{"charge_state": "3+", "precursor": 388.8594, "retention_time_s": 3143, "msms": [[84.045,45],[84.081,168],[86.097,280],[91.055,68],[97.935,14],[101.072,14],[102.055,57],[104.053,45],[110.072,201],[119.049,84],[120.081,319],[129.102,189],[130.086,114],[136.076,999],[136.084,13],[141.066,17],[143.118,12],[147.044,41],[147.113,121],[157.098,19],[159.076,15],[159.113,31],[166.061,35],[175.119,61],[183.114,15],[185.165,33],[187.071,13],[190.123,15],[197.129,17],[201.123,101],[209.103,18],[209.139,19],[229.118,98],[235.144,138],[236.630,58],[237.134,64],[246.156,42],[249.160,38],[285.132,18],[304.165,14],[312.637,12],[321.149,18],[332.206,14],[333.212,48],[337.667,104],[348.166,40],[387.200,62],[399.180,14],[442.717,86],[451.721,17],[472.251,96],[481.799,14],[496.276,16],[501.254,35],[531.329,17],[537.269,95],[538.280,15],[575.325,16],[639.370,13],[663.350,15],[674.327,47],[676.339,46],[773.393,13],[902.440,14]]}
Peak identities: {"Imm-Y": 136.076, "Imm-F": 120.081, "Imm-H": 110.072, "y1-H2O+": 129.102, "Imm-K-NH3": 84.081, "a2+": 235.144, "y1+": 147.113, "y1-NH3+": 130.086, "y5++": 337.667, "int. VE-CO": 201.123, "int. VE": 229.118, "y4+": 537.269, "y7-H2O++": 442.717, "int. VH": 237.134, "y6++": 387.200, "Imm-E": 102.055, "y5+": 674.327, "Imm-E-H2O": 84.045, "y8++": 501.254, "int. VH-CO": 209.139, "int. HF": 285.132, "y7++": 451.721, "y7+": 902.440, "int. HFN": 399.180, "y6+": 773.393}
Top candidate: YVEVHFNEK
Posterior probability: 99%
Next best: nothing close
Molecular formula: C54H77N13O16 | Monoisotopic mass: 1163.5611 Da | Mass error: -4.1 ppm | Intensity explained: 69% | Bonds covered: 6 of 8 | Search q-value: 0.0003 | Organism: Nematostella vectensis | Order not fixed by the main ion series: F6-E8

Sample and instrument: The sample was prepared from Nematostella vectensis. Enzyme used for proteolysis: trypsin. Acquisition: HCD on Q Exactive.